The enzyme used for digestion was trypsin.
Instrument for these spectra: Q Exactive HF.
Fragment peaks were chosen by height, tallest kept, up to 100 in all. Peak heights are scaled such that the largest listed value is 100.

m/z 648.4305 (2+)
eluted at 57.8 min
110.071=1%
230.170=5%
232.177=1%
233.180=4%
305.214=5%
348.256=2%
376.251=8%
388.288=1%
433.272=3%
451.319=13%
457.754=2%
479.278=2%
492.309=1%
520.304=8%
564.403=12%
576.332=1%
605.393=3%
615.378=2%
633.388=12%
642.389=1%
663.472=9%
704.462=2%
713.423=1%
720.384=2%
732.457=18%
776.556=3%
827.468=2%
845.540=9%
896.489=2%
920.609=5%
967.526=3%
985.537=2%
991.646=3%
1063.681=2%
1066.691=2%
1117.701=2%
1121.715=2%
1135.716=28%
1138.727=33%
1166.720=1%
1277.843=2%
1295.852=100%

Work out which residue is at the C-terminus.
K = lysine.

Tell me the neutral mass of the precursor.
1294.846 Da = 2 × (m/z − 1.00728).

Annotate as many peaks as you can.
451.319 (y1); 564.403 (y2); 663.472 (y3); 776.556 (y4); 920.609 (y6); 376.251 (b1); 433.272 (b2); 520.304 (b3); 633.388 (b4); 732.457 (b5); 845.540 (b6); 615.378 (b4-H2O); 348.256 (a1); 492.309 (a3); 605.393 (a4); 704.462 (a5); 1295.852 (precursor); 305.214 (tag ion)

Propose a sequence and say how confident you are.
(tmtpro)-AGSIVLK(tmtpro)
Conf.: high

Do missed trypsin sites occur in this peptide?
Missed cleavages: none.

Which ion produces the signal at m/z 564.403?
Peak at m/z 564.403, assigned y2: the last 2 residues (LK), charge 1+.